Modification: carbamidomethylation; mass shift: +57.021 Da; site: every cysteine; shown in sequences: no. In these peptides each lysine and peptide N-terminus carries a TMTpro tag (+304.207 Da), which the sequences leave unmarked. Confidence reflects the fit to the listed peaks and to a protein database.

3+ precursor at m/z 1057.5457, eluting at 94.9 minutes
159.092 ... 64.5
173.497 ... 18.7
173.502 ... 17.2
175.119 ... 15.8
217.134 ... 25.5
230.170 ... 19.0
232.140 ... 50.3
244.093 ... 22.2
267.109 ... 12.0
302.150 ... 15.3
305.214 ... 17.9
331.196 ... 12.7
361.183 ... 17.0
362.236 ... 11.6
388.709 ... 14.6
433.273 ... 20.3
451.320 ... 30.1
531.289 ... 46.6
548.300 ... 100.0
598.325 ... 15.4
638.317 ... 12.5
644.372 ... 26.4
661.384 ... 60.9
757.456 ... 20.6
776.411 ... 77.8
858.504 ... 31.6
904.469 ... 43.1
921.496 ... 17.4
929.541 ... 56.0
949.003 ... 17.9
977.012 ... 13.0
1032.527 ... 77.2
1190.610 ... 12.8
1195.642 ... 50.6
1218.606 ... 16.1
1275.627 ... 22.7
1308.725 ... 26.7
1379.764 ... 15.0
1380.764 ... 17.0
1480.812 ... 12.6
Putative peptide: GADIDQQWGPFGNTALHEATLLGLEGR - 0.99
Modifications: only the fixed ones; Elemental formula: C134[13C]7H217N37[15N]2O44; Precursor mass error: +1.1 ppm; Matched intensity: 84%; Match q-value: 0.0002; From protein: Double zinc ribbon and ankyrin repeat-containing protein 1 (Dzank1, D4A039); Protein positions: 690-716; Taxon: Rattus norvegicus; Residues whose order the peaks leave open: P10-N13, H17-E18, G23-L24
Peak identities:
y(1)	175.12
y(2)	232.14
y(3)	361.18
y(5)	531.29
y(6)	644.37
y(7)	757.46
y(8)	858.50
y(9)	929.54
y(11)	1195.64
y(11)++	598.33
y(12)	1308.73
y(13)	1379.76
y(14)	1480.81
y(19)++	977.01
b(1)	362.24
b(2)	433.27
b(3)	548.30
b(4)	661.38
b(5)	776.41
b(6)	904.47
b(7)	1032.53
b(8)	1218.61
b(9)	1275.63
a(8)	1190.61
int(DQ)	244.09
int(HE)	267.11
int(GPF)	302.15
immonium W	159.09
cleaved tag	305.21
y(13) iso1	1380.76

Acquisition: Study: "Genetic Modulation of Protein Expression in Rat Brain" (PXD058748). Taxon: Rattus norvegicus. The protease used was trypsin. The fragmentation method was HCD, and the measurements were made on Orbitrap Fusion.